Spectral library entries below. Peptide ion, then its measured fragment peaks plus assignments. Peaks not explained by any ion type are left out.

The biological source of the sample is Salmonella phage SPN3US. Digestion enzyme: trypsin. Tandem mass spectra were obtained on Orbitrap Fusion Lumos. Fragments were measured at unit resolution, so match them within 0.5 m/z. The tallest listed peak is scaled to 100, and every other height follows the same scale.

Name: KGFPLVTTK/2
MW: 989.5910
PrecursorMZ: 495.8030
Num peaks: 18
120.1 38 immonium F
129.1 100 y1-H2O+
147.1 43 y1+
169.1 28 b2-NH3+
231.2 16 y2-NH3+
248.2 27 y2+
315.2 16 b3-H2O+
329.5 11 y6++
333.2 23 b3+
349.2 46 y3+
448.2 24 y4+
486.7 28 p-H2O++
543.2 17 b5+
561.3 13 y5+
642.3 17 b6+
658.3 80 y6+
805.3 18 y7+
862.5 54 y8+
Conf.: confident, 99%

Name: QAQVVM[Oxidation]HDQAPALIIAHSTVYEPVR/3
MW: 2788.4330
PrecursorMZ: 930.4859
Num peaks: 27
110.2 87 immonium H
136.0 29 immonium Y
175.1 55 y1+
183.1 23 b2-NH3+
200.2 52 b2+
310.2 25 b3-H2O+
328.1 59 b3+
354.3 30 y3-NH3+
371.3 68 y3+
399.2 21 a4+
409.1 26 b4-H2O+
427.1 29 b4+
500.4 28 y4+
526.4 31 b5+
562.7 21 b10++
637.9 33 b12-H2O++
646.7 31 b12++
663.3 43 y5+
703.4 23 b13++
762.5 32 y6+
863.3 43 y7+
925.4 40 b8+
933.1 28 y17++
950.4 100 y8+
1087.5 44 y9+
1158.5 62 y10+
1159.5 49 y10+ M+1
Conf.: confident, 99%